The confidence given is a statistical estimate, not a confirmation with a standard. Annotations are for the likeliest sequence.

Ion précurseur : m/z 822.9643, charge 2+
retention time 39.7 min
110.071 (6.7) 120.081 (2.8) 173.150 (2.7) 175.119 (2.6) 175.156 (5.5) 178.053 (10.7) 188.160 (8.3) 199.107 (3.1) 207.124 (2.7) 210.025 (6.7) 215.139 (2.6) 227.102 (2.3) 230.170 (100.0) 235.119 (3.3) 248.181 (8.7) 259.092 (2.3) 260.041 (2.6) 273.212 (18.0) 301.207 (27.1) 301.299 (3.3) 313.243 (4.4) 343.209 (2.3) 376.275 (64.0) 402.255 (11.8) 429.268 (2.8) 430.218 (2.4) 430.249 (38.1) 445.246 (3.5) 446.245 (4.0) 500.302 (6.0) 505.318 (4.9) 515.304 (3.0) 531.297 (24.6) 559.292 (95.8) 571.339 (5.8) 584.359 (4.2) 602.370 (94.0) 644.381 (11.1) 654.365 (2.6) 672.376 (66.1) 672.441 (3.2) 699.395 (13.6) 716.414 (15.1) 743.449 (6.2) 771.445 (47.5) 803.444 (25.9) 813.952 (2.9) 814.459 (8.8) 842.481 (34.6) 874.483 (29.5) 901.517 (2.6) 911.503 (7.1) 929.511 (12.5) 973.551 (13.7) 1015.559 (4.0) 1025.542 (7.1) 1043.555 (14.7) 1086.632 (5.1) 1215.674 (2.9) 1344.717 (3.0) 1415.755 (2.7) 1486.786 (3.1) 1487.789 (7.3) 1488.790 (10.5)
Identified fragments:
376.275,y1
505.318,y2
602.370,y3
716.414,y4
803.444,y5
874.483,y6
973.551,y7
1086.632,y8
1215.674,y9
1344.717,y10
301.207,b1
430.249,b2
559.292,b3
672.376,b4
771.445,b5
842.481,b6
929.511,b7
1043.555,b8
584.359,y3-H2O
654.365,b4-H2O
911.503,b7-H2O
1025.542,b8-H2O
273.212,a1
402.255,a2
531.297,a3
644.381,a4
743.449,a5
901.517,a7
1015.559,a8
813.952,p-H2O^2
199.107,int PE-CO
227.102,int PE
259.092,int EE
230.170,whole tag
Best match: [TMT6plex]-AEEIVASNPEK[TMT6plex] - confident, 99%
Molecular formula: C66[13C]8H123N15[15N]2O24
Matched intensity: 84%
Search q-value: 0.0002
Order not fixed by the main ion series: none

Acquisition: enzyme=trypsin.